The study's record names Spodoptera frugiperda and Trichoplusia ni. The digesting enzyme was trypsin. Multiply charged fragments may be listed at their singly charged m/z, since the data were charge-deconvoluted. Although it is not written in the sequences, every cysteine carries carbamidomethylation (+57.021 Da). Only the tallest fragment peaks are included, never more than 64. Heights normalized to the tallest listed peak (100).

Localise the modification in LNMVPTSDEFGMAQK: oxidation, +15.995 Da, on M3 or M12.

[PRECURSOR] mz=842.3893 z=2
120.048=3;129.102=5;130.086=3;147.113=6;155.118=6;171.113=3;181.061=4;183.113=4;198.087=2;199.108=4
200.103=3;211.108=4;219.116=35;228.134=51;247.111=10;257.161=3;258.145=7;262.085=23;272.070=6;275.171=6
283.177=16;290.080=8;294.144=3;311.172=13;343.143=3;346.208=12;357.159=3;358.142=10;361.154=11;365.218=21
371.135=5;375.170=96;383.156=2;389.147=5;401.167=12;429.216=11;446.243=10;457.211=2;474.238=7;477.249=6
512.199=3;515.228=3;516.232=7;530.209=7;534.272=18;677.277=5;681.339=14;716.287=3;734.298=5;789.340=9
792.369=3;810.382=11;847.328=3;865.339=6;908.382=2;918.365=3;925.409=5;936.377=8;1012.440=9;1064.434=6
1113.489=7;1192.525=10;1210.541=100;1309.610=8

M3 is the modified position, so the peptide reads LNM[Oxidation]VPTSDEFGMAQK. Looking at b3+ at 375.170, y5+ at 534.272 and y11+ at 1210.541, the match is with M3, not with M12.

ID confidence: 0.99
Peak assignments:
mz,ion
129.102,y1-H2O+
130.086,y1-NH3+
147.113,y1+
171.113,int PT-CO
199.108,int PT
200.103,int AQ
211.108,b2-NH3+
219.116,int M[Oxidation]V-CO
228.134,b2+
247.111,int M[Oxidation]V
257.161,y2-H2O+
258.145,y2-NH3+
262.085,int NM[Oxidation]
275.171,y2+
311.172,b3-CH4SO+
346.208,y3+
357.159,b3-H2O+
358.142,b3-NH3+
361.154,int NM[Oxidation]V
375.170,b3+
401.167,int PTSD
446.243,a4+
457.211,b4-NH3+
474.238,b4+
477.249,y4+
530.209,int PTSDE
534.272,y5+
677.277,int PTSDEF
681.339,y6+
792.369,y7-H2O+
810.382,y7+
908.382,y8-NH3+
925.409,y8+
1012.440,y9+
1113.489,y10+
1192.525,y11-H2O+
1210.541,y11+
1309.610,y12+